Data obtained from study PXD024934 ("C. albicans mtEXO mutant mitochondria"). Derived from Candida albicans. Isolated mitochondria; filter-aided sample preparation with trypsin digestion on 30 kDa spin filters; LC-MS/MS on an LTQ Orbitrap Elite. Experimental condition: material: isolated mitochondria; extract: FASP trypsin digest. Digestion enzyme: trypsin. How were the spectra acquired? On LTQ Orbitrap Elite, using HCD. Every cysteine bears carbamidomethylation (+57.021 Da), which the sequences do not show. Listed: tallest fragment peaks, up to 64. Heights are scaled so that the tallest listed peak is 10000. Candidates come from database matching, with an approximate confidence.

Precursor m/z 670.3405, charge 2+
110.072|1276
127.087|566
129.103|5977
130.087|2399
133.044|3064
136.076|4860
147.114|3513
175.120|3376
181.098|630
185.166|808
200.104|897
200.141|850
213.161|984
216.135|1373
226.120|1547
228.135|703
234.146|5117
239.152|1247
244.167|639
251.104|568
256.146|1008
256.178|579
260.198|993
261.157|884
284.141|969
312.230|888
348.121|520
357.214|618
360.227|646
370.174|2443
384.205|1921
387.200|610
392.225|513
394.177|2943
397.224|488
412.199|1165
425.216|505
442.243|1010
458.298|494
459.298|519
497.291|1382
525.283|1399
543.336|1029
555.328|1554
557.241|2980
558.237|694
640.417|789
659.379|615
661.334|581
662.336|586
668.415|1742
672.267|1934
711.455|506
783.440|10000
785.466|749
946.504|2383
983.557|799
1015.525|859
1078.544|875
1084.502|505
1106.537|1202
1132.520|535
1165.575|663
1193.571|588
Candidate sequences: {"VRGEIIDYCSK": "99%"}
Modified residues: only the fixed ones | Chemical formula: C57H94N16O19S | Source protein: Mitochondrial intermembrane space cysteine motif-containing protein MIX23 (CAALFM_C600360CA, A0A1D8PPE1) | Location: 68-78 | Organism: Candida albicans | Order not fixed by the main ion series: V1-R2, G3-E4
Labelled peaks:
110.072|1276 (none)
127.087|566 (none)
129.103|5977 (y1-H2O)
130.087|2399 (y1-NH3)
133.044|3064 (C(cam) immonium)
136.076|4860 (Y immonium)
147.114|3513 (y1)
175.120|3376 (none)
181.098|630 (none)
185.166|808 (none)
200.104|897 (none)
200.141|850 (none)
213.161|984 (none)
216.135|1373 (y2-H2O)
226.120|1547 (none)
228.135|703 (none)
234.146|5117 (y2)
239.152|1247 (b2-NH3)
244.167|639 (none)
251.104|568 (none)
256.146|1008 (none)
256.178|579 (b2)
260.198|993 (none)
261.157|884 (none)
284.141|969 (none)
312.230|888 (none)
348.121|520 (none)
357.214|618 (none)
360.227|646 (none)
370.174|2443 (none)
384.205|1921 (none)
387.200|610 (none)
392.225|513 (b7(2+))
394.177|2943 (y3)
397.224|488 (none)
412.199|1165 (none)
425.216|505 (b4-NH3)
442.243|1010 (b4)
458.298|494 (none)
459.298|519 (none)
497.291|1382 (none)
525.283|1399 (none)
543.336|1029 (none)
555.328|1554 (b5)
557.241|2980 (y4)
558.237|694 (none)
640.417|789 (a6)
659.379|615 (none)
661.334|581 (prec-H2O(2+))
662.336|586 (none)
668.415|1742 (b6)
672.267|1934 (y5)
711.455|506 (none)
783.440|10000 (b7)
785.466|749 (none)
946.504|2383 (b8)
983.557|799 (none)
1015.525|859 (none)
1078.544|875 (a9)
1084.502|505 (y9)
1106.537|1202 (b9)
1132.520|535 (none)
1165.575|663 (a10)
1193.571|588 (b10)